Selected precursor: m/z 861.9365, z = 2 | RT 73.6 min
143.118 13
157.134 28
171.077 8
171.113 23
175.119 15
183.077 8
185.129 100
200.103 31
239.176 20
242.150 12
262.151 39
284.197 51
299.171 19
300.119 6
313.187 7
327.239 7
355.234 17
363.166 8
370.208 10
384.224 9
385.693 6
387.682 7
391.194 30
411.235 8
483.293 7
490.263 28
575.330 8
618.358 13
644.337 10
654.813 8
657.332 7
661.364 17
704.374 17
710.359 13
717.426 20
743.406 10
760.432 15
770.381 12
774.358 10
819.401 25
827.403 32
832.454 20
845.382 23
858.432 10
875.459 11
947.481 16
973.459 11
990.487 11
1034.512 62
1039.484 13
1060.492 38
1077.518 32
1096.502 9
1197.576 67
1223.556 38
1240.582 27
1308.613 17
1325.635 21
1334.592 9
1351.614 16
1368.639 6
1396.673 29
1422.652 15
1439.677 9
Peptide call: IAVAQYSDDVK(+43.01)VESR 0.90
Modified residues: carbamylation on K11
Calculated monoisotopic mass: 1721.8584 Da
Mass error: +0.0 ppm
Protein: Collagen alpha-3(VI) chain (COL6A3, P12111)
Residues: 875-889
Taxon: Homo sapiens
Neutral mass: 1721.858 Da
Labelled peaks:
b2: 185.129
b3: 284.197
y2: 262.151
y9-NH3: 1060.492
y10-NH3: 1223.556
y9: 1077.518
internal AQ: 200.103
y3: 391.194
y4: 490.263
a2: 157.134
y10: 1240.582
internal AV: 171.113
internal VAQ: 299.171
b4: 355.234
y5: 661.364
y11-NH3: 1351.614
y6: 760.432
y1: 175.119
y12-NH3: 1422.652
internal AV-CO: 143.118
internal AVA: 242.150
y8-NH3: 973.459
y8: 990.487
y7: 875.459
y7-NH3: 858.432
internal AVAQ: 370.208
y5-NH3: 644.337
y6-NH3: 743.406
y12: 1439.677
internal AQY: 363.166
a4: 327.239
b5: 483.293
y11: 1368.639

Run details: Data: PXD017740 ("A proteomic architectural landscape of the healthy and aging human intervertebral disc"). Derived from Homo sapiens. Spatial proteomics of human lumbar intervertebral discs from a young and an aged cadaver, sampling 11 locations (outer and inner annulus fibrosus, nucleus pulposus and transition zone) across three disc levels to build a reference proteome and describe age-related changes. Sample conditions: material: intervertebral disc; extract: 4M guanidine hydrochloride extract, tryptic peptides; fraction: high pH reversed-phase fraction 2. The digesting enzyme was trypsin. MS/MS on Orbitrap Fusion Lumos, fragmentation by HCD.